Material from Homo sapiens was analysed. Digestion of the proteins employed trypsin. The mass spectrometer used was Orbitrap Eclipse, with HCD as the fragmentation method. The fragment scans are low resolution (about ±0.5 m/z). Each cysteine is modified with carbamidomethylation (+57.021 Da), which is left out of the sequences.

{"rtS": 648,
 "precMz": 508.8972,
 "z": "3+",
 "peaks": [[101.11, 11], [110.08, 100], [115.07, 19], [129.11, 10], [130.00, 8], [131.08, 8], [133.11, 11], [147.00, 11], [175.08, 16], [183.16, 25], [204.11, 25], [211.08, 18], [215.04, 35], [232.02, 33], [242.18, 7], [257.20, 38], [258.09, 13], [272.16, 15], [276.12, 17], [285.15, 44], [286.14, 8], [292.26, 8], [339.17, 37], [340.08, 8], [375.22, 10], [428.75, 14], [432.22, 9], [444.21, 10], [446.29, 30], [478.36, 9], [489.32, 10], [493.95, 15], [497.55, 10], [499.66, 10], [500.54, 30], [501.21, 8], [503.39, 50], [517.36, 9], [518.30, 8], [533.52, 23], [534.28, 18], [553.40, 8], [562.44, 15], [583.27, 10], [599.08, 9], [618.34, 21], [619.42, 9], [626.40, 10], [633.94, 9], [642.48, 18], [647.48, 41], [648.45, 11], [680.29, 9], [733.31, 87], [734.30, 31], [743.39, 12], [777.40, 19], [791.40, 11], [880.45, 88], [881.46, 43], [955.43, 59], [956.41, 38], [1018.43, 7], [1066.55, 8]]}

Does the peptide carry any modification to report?
No, none to report.

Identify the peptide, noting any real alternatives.
ACPLQPDHTNDEK 0.99

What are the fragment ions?
110.08 → immonium H
129.11 → y1-H2O
147.00 → y1
204.11 → a2
232.02 → b2
276.12 → y2
432.22 → y11+++
478.36 → y8++
599.08 → y10++
647.48 → y11++
743.39 → y6
955.43 → y8
956.41 → y8 iso1

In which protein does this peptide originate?
PCNA-associated factor (PCLAF, Q15004), residues 98 to 110.